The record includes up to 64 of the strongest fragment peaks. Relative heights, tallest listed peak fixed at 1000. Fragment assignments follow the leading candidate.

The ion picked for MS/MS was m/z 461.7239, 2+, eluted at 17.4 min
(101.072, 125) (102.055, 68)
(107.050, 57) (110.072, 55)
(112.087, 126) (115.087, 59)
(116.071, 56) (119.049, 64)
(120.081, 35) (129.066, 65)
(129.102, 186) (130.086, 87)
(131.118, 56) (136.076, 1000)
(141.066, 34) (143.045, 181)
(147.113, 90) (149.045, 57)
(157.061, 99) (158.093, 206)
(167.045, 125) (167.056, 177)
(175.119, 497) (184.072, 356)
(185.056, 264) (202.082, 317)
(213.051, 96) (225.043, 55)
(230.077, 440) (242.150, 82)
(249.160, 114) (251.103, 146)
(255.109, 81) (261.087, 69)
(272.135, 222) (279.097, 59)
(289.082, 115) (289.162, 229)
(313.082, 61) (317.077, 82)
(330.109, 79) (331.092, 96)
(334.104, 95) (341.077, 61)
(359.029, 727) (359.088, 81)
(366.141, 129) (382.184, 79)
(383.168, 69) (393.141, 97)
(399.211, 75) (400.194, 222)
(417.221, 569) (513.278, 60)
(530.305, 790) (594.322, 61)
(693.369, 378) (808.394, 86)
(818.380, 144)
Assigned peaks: y1 +R = 175.119 | y2 +N = 289.162 | y3 +Q = 417.221 | y4 +L = 530.305 | y5 +Y = 693.369 | y6 +D = 808.394 | b2 +ND = 230.077 | b3 +Y = 393.141 | y1-NH3 = 158.093 | y2-NH3 = 272.135 | y3-H2O = 399.211 | y3-NH3 = 400.194 | y4-NH3 = 513.278 | b2-NH3 = 213.051 | a2 = 202.082 | internal LQ = 242.150 | internal DY-CO = 251.103 | internal DY = 279.097 | imm Q = 101.072 | imm R-NH3 = 112.087 | imm Y = 136.076
Candidate: NDYLQNR, 99%
PTMs: none
Monoisotopic mass: 921.4304 Da
Share of listed intensity explained: 57%
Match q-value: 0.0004
Neutral mass: 921.433 Da
Residues the ladder does not order: none

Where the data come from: The peptides result from digestion with trypsin. The measurements were made on Q Exactive.